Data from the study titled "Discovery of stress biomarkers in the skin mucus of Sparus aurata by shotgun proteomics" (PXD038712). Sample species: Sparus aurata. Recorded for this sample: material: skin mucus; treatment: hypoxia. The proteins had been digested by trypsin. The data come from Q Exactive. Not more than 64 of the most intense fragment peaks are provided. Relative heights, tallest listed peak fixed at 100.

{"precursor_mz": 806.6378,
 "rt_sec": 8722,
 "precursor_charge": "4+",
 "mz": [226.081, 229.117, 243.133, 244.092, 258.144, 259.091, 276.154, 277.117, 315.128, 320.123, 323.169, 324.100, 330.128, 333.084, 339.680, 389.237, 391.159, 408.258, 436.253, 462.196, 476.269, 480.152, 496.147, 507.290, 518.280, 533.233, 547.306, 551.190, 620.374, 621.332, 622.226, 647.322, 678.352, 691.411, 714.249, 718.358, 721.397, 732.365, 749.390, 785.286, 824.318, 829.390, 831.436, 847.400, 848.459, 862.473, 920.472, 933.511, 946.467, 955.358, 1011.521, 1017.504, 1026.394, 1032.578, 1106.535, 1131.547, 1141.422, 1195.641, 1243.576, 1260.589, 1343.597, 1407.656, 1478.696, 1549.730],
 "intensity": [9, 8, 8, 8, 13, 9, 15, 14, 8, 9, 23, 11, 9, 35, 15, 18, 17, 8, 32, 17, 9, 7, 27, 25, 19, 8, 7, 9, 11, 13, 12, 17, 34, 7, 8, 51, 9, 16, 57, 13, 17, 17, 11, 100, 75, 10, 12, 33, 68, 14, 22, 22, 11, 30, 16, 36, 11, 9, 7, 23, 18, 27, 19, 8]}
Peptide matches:
#1 ALPPQIANGAVYC[+57.0215]GDFAAFENAVEAEELEK - 99%
Monoisotopic mass: 3222.5179 Da
Intensity explained: 67%
Backbone bonds with an ion: 20 of 29
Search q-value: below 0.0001
From protein: SH3 domain-binding glutamic acid-rich-like protein 3 (zgc:153284, A0A671VR41)
Location: 58-87
Species: Sparus aurata
Order taken from the database: A1-Q5, N8-G9, C13-F16, E29-K30
Labelled peaks:
y7	847.40
y8	946.47
y6	718.36
y10	1131.55
internal C[+57.0215]GD	333.08
b10	933.51
internal LPPQ	436.25
b11	1032.58
y12	1407.66
internal YC[+57.0215]GD	496.15
b5	507.29
internal PPQ	323.17
y11	1260.59
y9	1017.50
y4	518.28
y13	1478.70
y3	389.24
y7-18	829.39
internal AFEN	462.20
internal FEN	391.16
y5	647.32
y2	276.15
internal FE	277.12
y2-18	258.14
internal PPQIAN	621.33
b6	620.37
internal YC[+57.0215]	324.10
b9	862.47
internal EN-18	226.08
internal GDF	320.12
internal EE	259.09
internal EAE	330.13
b12	1195.64
internal VE	229.12
internal EN	244.09
y14	1549.73
internal EL	243.13
internal ENA	315.13
internal C[+57.0215]GDF	480.15
b7	691.41